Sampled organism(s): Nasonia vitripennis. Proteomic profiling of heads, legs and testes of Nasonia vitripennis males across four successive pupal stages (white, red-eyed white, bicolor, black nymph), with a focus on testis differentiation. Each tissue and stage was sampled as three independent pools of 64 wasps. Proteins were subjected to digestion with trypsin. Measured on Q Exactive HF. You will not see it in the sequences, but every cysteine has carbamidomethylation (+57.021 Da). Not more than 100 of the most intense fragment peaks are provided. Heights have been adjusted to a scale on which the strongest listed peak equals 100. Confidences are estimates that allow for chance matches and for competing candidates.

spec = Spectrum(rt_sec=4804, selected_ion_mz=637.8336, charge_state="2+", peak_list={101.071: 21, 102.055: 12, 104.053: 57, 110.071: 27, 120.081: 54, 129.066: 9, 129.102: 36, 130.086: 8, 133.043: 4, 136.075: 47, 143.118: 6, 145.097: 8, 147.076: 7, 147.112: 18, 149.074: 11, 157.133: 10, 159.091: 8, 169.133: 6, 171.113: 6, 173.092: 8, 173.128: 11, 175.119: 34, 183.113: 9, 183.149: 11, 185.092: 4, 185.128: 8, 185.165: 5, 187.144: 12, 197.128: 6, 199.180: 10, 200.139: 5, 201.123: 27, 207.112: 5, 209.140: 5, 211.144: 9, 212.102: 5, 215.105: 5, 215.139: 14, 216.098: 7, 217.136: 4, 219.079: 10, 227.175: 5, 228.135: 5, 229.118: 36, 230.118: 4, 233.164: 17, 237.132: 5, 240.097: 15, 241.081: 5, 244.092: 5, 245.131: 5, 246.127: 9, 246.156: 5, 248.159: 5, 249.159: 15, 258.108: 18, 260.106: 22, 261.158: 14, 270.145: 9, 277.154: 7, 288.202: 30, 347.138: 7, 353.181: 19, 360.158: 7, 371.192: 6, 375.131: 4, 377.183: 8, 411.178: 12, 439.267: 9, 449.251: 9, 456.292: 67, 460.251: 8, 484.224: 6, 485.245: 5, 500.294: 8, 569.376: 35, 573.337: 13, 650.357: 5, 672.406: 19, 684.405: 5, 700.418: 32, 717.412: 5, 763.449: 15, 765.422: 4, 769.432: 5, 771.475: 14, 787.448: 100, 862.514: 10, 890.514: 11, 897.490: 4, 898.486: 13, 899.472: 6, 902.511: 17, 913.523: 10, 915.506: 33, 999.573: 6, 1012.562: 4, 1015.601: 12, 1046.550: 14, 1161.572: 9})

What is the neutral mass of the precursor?
1273.653 Da, found by subtracting 1.00728 from the m/z and multiplying the difference by 2.

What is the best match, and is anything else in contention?
LDMQSMLPLAR
Est. probability: 99%

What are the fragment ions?
101.07 → imm(Q)
104.05 → imm(M)
175.12 → y1+
201.12 → a2+
229.12 → b2+
230.12 → b2+ isotope
246.16 → y2+
347.14 → MQS internal
360.16 → b3+
375.13 → DMQ internal
439.27 → y4-NH3+
449.25 → y8-H2O++
456.29 → y4+
569.38 → y5+
700.42 → y6+
769.43 → y7-H2O+
787.45 → y7+
897.49 → y8-H2O+
898.49 → y8-NH3+
915.51 → y8+
1046.55 → y9+
1161.57 → y10+

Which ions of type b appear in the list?
b2 and b3.

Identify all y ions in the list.
y1, y2, y4, y5, y6, y7, y8, y9 and y10.

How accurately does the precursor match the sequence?
From the calculated m/z, 637.8334, an error of +0.3 ppm follows.